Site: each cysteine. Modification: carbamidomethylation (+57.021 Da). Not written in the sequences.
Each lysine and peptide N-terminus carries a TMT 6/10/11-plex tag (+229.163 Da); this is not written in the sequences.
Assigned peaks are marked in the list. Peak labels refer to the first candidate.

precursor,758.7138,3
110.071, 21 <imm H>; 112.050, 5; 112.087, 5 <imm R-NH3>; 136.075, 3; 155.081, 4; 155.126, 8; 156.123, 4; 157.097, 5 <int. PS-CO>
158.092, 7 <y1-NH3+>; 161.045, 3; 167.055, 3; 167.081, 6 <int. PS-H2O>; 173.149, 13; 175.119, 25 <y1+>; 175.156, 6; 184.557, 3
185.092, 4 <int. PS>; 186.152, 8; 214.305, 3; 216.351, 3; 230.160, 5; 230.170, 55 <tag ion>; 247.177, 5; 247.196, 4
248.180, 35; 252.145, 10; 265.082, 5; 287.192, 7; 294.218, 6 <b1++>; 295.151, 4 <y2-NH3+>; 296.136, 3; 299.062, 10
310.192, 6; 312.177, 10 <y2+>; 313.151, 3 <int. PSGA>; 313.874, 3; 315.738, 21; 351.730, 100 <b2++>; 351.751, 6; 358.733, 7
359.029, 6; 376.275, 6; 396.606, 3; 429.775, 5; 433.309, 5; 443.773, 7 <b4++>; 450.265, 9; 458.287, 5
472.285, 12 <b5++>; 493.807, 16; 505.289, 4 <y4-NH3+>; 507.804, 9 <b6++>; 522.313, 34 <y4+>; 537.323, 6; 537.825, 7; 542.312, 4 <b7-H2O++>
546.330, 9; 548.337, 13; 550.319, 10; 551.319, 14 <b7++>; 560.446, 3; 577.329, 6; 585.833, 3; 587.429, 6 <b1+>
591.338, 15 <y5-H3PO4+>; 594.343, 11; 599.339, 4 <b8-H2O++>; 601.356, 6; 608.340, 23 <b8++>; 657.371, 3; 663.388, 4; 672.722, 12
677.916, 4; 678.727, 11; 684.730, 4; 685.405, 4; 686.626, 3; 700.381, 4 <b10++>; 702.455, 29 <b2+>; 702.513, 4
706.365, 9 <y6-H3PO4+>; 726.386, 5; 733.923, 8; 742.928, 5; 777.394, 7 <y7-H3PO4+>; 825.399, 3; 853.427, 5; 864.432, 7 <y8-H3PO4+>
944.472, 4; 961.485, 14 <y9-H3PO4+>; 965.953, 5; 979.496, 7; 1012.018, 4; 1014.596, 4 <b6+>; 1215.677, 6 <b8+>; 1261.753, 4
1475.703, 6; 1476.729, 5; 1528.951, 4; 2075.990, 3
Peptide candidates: {"KDPSGASNPSADS(ph)PLHR": "99%"}
Calculated monoisotopic mass: 2273.1207 Da | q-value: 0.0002 | Taxon: Homo sapiens | Precursor neutral mass: 2273.120 Da | Stretches of unproven order: P3-S4, P9-S10, A11-S13, P14-L15

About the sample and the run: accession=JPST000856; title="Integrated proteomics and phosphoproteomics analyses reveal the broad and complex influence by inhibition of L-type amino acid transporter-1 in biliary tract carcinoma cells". The material is from Homo sapiens. Protease for the digest: trypsin. Run on Q Exactive.